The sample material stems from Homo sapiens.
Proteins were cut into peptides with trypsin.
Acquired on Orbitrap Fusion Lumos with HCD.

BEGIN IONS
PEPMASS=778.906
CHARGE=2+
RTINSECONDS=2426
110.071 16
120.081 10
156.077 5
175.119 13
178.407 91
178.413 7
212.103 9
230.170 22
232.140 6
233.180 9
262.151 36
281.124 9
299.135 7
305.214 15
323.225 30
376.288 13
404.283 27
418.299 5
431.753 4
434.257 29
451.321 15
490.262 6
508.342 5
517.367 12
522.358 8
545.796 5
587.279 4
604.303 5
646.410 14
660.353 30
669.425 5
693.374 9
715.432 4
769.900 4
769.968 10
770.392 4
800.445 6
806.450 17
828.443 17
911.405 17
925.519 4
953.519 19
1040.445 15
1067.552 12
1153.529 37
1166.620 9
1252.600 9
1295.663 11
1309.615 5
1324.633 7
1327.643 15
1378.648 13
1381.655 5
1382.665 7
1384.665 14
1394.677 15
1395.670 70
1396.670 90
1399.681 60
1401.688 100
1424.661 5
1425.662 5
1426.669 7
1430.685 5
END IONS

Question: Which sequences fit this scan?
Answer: (tmtpro)-VIEC(cam)FNVESR (confident, 99%)

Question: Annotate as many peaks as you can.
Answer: 120.081 = F immonium, 175.119 = y1, 262.151 = y2, 305.214 = whole tag, 376.288 = a1, 404.283 = b1, 490.262 = y4, 517.367 = b2, 587.279 = y5-NH3, 604.303 = y5, 646.410 = b3, 769.900 = precursor-H2O++, 770.392 = precursor-NH3++, 911.405 = y7, 1040.445 = y8, 1067.552 = b6, 1153.529 = y9, 1166.620 = b7, 1295.663 = b8

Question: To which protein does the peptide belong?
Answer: Rho guanine nucleotide exchange factor 10 (ARHGEF10, O15013), residues 947 to 956.